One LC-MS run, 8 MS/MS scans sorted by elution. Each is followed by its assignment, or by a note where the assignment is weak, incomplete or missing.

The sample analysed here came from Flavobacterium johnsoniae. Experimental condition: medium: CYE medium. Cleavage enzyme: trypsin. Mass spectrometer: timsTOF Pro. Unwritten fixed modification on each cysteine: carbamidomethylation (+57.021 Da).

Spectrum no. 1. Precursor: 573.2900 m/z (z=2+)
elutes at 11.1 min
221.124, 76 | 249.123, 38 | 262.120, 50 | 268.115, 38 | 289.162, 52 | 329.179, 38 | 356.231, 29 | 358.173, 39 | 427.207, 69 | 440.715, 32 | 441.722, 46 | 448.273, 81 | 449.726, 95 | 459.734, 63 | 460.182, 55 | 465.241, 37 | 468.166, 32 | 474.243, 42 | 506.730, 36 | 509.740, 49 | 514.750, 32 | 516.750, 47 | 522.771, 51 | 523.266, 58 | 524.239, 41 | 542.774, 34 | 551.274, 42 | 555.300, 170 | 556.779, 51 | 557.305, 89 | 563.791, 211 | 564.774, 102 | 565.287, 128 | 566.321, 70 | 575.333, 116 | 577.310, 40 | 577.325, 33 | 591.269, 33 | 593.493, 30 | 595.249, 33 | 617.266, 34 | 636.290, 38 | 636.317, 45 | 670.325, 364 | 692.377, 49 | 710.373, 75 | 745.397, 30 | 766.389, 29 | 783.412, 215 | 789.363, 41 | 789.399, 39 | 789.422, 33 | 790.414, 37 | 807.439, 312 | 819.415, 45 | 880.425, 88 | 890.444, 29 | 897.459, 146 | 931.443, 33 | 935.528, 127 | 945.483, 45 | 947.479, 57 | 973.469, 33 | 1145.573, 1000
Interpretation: TFNIDHDRK - 99%
Intensity explained: 42%
Protein's organism: Flavobacterium johnsoniae
Precursor neutral mass: 1144.565 Da
Interpreted peaks:
249.123  b2
440.715  y7-NH3 2+
522.771  y8 2+
555.300  y4
564.774  precursor-NH3 2+
591.269  b5
670.325  y5
766.389  y6-NH3
783.412  y6
880.425  y7-NH3
897.459  y7
1145.573  precursor

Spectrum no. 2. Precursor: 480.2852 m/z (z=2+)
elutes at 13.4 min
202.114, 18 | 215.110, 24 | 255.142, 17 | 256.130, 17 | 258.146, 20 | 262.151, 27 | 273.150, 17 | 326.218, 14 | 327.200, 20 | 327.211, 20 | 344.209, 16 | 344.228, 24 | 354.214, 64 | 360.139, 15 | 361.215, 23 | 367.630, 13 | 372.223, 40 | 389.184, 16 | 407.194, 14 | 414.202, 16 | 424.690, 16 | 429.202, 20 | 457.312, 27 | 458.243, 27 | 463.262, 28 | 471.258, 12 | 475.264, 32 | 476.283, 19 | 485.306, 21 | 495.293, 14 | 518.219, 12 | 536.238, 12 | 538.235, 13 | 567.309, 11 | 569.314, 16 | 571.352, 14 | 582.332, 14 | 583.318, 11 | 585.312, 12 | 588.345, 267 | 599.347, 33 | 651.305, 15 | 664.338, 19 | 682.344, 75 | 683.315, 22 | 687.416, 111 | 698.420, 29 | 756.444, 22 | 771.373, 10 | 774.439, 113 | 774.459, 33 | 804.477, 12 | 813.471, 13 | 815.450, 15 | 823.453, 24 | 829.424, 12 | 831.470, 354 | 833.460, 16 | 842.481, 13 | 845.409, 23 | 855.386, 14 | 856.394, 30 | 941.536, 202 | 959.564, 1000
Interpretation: KGSVINVSR - 99%
Intensity explained: 72%
Protein's organism: Flavobacterium johnsoniae
Precursor neutral mass: 958.556 Da
Interpreted peaks:
255.142  b3-H2O
256.130  b3-NH3
262.151  y2
327.200  int VIN
344.209  y6 2+
344.228  a4
354.214  b4-H2O
361.215  y3
372.223  b4
457.312  a5
458.243  y4-NH3
475.264  y4
485.306  b5
571.352  a6
582.332  b6-NH3
588.345  y5
599.347  b6
687.416  y6
698.420  b7
756.444  y7-H2O
774.439  y7
813.471  y8-H2O
831.470  y8
959.564  precursor

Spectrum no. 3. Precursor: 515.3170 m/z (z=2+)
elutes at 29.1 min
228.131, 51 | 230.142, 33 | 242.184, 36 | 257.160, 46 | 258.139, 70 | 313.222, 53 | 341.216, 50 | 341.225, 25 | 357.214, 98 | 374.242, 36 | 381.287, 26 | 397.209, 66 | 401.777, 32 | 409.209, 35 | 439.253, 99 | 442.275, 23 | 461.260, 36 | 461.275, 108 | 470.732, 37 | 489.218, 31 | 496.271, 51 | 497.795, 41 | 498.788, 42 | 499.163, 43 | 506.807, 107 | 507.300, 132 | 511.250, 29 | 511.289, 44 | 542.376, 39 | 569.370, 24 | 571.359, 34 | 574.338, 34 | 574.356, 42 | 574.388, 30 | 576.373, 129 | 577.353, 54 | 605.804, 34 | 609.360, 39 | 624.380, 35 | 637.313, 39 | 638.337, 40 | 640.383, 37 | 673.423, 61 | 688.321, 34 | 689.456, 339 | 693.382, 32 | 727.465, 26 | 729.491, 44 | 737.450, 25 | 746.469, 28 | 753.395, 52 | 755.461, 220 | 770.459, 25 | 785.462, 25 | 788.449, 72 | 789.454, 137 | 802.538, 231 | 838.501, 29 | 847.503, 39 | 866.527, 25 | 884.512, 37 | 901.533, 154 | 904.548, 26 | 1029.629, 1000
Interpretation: KLDVISVQK - 99%
Intensity explained: 46%
Protein's organism: Flavobacterium johnsoniae
Precursor neutral mass: 1028.619 Da
Interpreted peaks:
242.184  b2
257.160  y2-H2O
357.214  b3
374.242  y3
439.253  b4-NH3
461.275  y4
506.807  precursor-NH3 2+
569.370  b5
574.356  y5
673.423  y6
737.450  b7-H2O
755.461  b7
788.449  y7
884.512  y8-NH3
901.533  y8
1029.629  precursor

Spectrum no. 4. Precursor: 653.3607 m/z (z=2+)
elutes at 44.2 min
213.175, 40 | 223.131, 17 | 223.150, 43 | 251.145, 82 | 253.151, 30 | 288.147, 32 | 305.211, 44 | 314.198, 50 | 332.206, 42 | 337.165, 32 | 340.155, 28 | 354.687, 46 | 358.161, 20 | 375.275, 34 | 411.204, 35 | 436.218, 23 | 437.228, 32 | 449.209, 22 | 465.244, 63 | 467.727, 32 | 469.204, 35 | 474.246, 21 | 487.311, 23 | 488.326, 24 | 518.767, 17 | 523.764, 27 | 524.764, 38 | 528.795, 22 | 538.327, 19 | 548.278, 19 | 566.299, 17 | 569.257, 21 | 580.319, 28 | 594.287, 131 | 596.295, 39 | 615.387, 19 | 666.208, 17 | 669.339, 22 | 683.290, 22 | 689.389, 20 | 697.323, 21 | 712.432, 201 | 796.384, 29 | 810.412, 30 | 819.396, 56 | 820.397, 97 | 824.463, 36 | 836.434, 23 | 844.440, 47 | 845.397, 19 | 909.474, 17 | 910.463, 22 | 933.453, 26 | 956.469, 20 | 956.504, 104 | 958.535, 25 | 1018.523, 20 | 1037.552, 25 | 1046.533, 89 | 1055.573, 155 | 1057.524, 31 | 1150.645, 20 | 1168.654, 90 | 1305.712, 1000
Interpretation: HLVDEPQNLIK - 99%
Intensity explained: 62%
Protein's organism: Bos taurus
Precursor neutral mass: 1304.707 Da
Interpreted peaks:
332.206  b3-H2O
337.165  b6-H2O 2+
465.244  b4
469.204  int EPQN
523.764  b9 2+
580.319  b10 2+
594.287  b5
615.387  y5
712.432  y6
819.396  b7
824.463  y7-NH3
933.453  b8
956.504  y8
1037.552  y9-H2O
1046.533  b9
1055.573  y9
1150.645  y10-H2O
1168.654  y10
1305.712  precursor

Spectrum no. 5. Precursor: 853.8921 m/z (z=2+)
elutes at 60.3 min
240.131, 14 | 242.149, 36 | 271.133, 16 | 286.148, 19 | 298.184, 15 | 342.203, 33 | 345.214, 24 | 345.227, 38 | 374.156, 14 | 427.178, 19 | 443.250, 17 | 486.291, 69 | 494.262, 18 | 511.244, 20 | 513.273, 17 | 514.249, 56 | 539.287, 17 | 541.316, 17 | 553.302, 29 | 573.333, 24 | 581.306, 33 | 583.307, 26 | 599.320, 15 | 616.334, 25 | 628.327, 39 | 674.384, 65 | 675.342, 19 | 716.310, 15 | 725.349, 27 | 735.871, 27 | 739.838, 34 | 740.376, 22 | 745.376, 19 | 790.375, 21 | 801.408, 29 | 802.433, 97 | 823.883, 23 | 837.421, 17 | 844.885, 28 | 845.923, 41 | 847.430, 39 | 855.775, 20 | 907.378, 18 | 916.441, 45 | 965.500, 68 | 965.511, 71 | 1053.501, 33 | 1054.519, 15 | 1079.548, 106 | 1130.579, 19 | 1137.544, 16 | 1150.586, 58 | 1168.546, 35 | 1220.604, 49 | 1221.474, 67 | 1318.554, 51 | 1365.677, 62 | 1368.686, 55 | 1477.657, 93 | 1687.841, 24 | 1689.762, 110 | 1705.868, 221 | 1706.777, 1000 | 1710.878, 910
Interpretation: EVYFDHDWEPIEK - 90%
Intensity explained: 33%
Protein's organism: Flavobacterium johnsoniae
Precursor neutral mass: 1705.770 Da
Interpreted peaks:
486.291  y4
716.310  b11 2+
739.838  y11 2+
801.408  y6
844.885  precursor-H2O 2+
916.441  y7
1053.501  y8
1168.546  y9
1221.474  b9
1318.554  b10
1706.777  precursor
Likely also present: LDITNANYQTEVLGR (2+), giving b3 342.203, y3 345.227, b4 443.250, y5 573.333, b6 628.327, y6 674.384, y8 965.500, y9 1079.548, y10 1150.586, y12 1365.677

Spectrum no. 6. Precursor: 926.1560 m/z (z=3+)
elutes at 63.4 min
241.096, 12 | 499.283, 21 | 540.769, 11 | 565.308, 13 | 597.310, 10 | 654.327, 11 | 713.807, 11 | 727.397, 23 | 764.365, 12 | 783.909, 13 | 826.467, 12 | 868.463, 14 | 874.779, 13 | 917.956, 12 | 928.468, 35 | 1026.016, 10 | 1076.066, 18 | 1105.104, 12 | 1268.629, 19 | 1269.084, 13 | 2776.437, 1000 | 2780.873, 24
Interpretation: LKEQEVVTDTINVGGIEINREEYK - 45%; LKEQEVVTDTLNVGGIEINREEYK - 45%
Precursor neutral mass: 2775.446 Da
Interpreted peaks (best match):
499.283  b4
540.769  y8 2+
597.310  y9 2+
654.327  y11 2+
727.397  b6
783.909  b15-NH3 2+
826.467  b7
1105.104  b20 2+
2776.437  precursor

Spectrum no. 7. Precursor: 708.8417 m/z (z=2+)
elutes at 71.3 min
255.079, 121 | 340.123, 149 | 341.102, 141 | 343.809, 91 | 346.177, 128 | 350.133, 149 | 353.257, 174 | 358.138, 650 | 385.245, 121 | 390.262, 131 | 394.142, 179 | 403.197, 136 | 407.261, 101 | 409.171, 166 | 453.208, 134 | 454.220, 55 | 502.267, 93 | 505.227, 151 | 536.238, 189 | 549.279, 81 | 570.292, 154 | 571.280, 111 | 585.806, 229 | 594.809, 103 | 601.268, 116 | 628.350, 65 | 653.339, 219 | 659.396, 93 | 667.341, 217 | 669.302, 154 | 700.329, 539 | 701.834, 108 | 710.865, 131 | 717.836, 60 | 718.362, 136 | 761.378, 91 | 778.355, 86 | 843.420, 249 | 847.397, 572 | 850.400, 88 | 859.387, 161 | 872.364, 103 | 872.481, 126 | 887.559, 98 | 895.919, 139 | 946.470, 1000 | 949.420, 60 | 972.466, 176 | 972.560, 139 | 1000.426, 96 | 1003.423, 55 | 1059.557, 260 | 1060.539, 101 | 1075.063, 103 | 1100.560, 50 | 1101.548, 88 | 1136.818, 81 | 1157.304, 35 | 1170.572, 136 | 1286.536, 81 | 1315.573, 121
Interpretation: DNQIVFDQYFK - 90%
Intensity explained: 39%
Protein's organism: Flavobacterium johnsoniae
Precursor neutral mass: 1415.669 Da
Interpreted peaks:
340.123  b3-H2O
358.138  b3
453.208  b4-H2O
570.292  b5
585.806  y9-NH3 2+
700.329  y5
847.397  y6
946.470  y7
1059.557  y8
1170.572  y9-NH3

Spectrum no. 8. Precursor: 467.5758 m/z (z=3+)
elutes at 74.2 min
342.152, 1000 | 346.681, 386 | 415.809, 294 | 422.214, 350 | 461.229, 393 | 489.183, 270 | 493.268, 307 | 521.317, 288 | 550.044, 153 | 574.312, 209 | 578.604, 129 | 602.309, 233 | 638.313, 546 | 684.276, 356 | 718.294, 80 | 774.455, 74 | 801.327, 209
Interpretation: GFHFLYDNFLK - 90%
Intensity explained: 33%
Precursor neutral mass: 1399.706 Da
Interpreted peaks:
342.152  b3
521.317  y4
574.312  a5
602.309  b5